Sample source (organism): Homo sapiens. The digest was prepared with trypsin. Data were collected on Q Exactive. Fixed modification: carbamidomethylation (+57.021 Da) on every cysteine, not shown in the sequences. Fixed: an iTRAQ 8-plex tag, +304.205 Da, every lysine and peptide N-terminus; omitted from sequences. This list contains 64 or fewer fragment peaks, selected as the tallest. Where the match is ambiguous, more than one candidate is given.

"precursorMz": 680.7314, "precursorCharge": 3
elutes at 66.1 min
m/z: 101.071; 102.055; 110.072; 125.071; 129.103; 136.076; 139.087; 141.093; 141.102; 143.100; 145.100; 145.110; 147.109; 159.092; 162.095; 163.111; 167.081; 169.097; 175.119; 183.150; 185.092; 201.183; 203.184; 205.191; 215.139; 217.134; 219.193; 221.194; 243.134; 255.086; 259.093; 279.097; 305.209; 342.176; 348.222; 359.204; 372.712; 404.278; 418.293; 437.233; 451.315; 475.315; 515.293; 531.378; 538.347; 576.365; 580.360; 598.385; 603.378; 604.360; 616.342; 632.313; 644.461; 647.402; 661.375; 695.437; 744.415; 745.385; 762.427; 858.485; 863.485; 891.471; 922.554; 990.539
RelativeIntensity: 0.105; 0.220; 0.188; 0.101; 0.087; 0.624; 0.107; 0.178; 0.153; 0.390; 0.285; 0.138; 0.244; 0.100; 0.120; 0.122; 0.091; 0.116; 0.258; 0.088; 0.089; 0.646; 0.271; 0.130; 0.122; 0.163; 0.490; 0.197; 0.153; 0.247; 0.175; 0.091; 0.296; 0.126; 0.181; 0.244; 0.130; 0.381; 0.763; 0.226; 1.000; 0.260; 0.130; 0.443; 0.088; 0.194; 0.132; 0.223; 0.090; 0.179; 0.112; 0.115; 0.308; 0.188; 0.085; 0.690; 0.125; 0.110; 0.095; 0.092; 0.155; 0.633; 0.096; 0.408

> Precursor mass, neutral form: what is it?
2039.172 Da, calculated as (m/z − 1.00728) × 3.

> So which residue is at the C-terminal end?
Residue: lysine (K).

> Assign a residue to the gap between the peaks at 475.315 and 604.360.
Between the peaks lies a gap of 129.045, matching glutamate (E), for which the residue mass is 129.043.

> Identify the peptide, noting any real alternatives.
VAEGTQ(deam)VLELPFK
Assignment confidence: 0.99

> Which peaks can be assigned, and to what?
451.315  y(1)+
598.385  y(2)+
695.437  y(3)+
348.222  y(3)++
404.278  b(1)+
475.315  b(2)+
604.360  b(3)+
661.375  b(4)+
762.427  b(5)+
891.471  b(6)+
990.539  b(7)+
744.415  b(5)-H2O+
576.365  a(3)+
102.055  immonium E
305.209  intact tag